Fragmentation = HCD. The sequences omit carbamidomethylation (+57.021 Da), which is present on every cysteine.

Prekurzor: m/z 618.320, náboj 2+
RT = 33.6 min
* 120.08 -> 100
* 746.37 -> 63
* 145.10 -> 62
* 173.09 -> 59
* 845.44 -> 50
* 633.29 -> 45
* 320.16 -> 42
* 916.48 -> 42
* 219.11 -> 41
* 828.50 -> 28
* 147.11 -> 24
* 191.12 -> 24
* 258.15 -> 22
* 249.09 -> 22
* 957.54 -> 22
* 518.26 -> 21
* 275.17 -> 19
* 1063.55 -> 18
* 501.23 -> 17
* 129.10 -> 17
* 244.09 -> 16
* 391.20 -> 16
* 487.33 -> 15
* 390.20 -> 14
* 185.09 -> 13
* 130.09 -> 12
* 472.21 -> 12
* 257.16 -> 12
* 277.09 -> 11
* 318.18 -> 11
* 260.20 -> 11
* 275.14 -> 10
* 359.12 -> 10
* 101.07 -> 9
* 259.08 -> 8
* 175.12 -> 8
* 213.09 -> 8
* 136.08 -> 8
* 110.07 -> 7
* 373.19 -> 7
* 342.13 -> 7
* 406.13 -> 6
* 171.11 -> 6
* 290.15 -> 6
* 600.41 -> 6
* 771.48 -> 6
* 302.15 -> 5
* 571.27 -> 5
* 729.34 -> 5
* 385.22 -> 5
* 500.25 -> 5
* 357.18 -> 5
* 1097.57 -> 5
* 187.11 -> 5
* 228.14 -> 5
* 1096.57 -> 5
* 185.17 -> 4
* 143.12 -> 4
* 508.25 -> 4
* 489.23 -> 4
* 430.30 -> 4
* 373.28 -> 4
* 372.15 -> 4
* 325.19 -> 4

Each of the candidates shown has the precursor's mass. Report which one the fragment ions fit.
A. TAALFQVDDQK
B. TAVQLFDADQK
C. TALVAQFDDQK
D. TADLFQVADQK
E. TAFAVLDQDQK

Selected: E, TAFAVLDQDQK. b and y ions with a match: 5 for A, 5 for B, 5 for C, 5 for D and 12 for E.

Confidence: confident
Assigned peaks: 147.11 y1 +K, 275.17 y2 +Q, 390.20 y3 +D, 518.26 y4 +Q, 633.29 y5 +D, 746.37 y6 +L, 845.44 y7 +V, 916.48 y8 +A, 1063.55 y9 +F, 173.09 b2 +TA, 320.16 b3 +F, 391.20 b4 +A, 129.10 y1-H2O, 130.09 y1-NH3, 257.16 y2-H2O, 258.15 y2-NH3, 500.25 y4-H2O, 501.23 y4-NH3, 729.34 y6-NH3, 302.15 b3-H2O, 373.19 b4-H2O, 145.10 a2, 143.12 AV-CO internal, 171.11 AV internal, 191.12 AF-CO internal, 219.11 AF internal, 244.09 DQ internal, 290.15 AFA internal, 318.18 FAV internal, 357.18 LDQ internal, 359.12 DQD internal, 372.15 QDQ internal, 472.21 LDQD internal, 101.07 Imm-Q, 120.08 Imm-F